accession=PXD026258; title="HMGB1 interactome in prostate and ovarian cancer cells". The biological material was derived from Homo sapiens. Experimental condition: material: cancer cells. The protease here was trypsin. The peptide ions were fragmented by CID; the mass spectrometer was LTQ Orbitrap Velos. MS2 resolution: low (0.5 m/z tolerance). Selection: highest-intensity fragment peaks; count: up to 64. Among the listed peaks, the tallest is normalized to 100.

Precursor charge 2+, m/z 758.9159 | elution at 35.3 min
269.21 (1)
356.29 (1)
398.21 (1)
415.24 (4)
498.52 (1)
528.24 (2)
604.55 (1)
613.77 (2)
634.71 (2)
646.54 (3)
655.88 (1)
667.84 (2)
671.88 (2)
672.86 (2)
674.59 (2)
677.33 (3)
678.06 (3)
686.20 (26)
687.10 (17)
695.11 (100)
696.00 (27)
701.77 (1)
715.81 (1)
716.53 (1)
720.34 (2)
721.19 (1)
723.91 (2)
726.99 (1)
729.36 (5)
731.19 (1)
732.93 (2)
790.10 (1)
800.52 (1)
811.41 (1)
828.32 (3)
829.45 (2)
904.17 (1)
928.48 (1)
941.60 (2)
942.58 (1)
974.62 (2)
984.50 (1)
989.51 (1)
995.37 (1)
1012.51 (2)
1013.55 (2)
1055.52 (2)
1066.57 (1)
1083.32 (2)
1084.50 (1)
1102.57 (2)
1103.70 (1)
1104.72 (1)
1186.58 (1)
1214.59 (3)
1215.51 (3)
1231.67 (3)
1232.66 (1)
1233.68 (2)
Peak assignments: 415.24 b3, 528.24 b4, 686.20 b12^2, 729.36 b6, 828.32 b7, 1102.57 y10, 1103.70 y10 M+1, 1231.67 y11, 1232.66 y11 M+1
Proposed peptide: REELSNVLAAMRK, near certain
Modified residues: none | Molecular formula: C63H113N21O20S | Calculated monoisotopic mass: 1515.8191 Da | Explained intensity: 18% | Bond coverage: 6 of 12 | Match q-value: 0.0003 | Protein: Large ribosomal subunit protein eL36 (RPL36, Q9Y3U8) | Residues: 87-99 | Measured neutral mass: 1515.817 Da